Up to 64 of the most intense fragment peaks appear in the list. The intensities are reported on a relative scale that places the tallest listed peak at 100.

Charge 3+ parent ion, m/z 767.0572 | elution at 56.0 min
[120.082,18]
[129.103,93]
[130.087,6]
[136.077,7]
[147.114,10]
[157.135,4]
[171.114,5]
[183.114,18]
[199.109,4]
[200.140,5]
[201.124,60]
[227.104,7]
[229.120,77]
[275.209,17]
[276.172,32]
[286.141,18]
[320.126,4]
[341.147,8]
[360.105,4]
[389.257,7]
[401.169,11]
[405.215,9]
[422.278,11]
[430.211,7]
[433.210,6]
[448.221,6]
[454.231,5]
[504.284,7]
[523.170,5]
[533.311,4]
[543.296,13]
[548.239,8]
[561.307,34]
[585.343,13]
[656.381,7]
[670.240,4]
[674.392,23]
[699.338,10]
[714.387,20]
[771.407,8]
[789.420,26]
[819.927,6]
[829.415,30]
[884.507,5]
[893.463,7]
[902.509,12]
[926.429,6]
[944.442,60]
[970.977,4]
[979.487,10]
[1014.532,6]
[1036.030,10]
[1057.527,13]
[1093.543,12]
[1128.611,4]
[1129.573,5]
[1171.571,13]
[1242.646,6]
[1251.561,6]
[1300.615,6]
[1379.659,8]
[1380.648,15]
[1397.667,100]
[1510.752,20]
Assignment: IDLGDFKLPENLN(+0.98)DEYFKK
Certainty: very high
Competing matches: -
Share of listed intensity explained: 84%; Bonds covered: 17 of 18; Source protein: Large ribosomal subunit protein eL6 (LOC113503104, A0A7E5WJ27); Position in protein: 178-196; Precursor neutral mass: 2298.150 Da
Fragment ions: 147.114 is y(1) +K | 275.209 is y(2) +K | 422.278 is y(3) +F | 585.343 is y(4) +Y | 714.387 is y(5) +E | 829.415 is y(6) +D | 944.442 is y(7) +N(+0.98) | 1057.527 is y(8) +L | 1171.571 is y(9) +N | 1300.615 is y(10) +E | 1397.667 is y(11) +P | 699.338 is y(11)²⁺ | 1510.752 is y(12) +L | 819.927 is y(13)²⁺ +K | 893.463 is y(14)²⁺ +F | 979.487 is y(16)²⁺ +GD | 1036.030 is y(17)²⁺ +L | 1093.543 is y(18)²⁺ +D | 229.120 is b(2) +ID | 789.420 is b(7) | 902.509 is b(8) +L | 1128.611 is b(10) +PE | 1242.646 is b(11) +N | 129.103 is y(1)-H2O | 130.087 is y(1)-NH3 | 926.429 is y(7)-H2O | 1379.659 is y(11)-H2O | 1380.648 is y(11)-NH3 | 970.977 is y(16)-NH3²⁺ | 771.407 is b(7)-H2O | 201.124 is a(2) | 171.114 is internal LG | 199.109 is internal PE-CO | 227.104 is internal PE | 276.172 is internal FK | 286.141 is internal DLG | 320.126 is internal GDF | 341.147 is internal PEN | 360.105 is internal N(+0.98)DE | 389.257 is internal FKL | 401.169 is internal DLGD | 433.210 is internal LGDF | 448.221 is internal GDFK | 454.231 is internal LPEN | 504.284 is internal DFKL | 523.170 is internal N(+0.98)DEY | 120.082 is Imm-F | 136.077 is Imm-Y

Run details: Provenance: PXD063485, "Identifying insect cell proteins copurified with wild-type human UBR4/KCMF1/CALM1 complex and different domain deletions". Source organism: Trichoplusia ni. Complexes overexpressed in High Five cells, purified by HisTrap and size-exclusion chromatography; in-solution urea denaturation, DTT/IAA, digestion with trypsin, LysC or AspN (semi-specific N-terminal search); Orbitrap Exploris 480. The sample: strain: High Five cells; material: purified recombinant human UBR4/KCMF1/CALM1 complex with copurified insect proteins; extract: HisTrap affinity and size-exclusion purification. Proteins were cut into peptides with trypsin. Spectra were recorded on Orbitrap Exploris 480 using HCD fragmentation.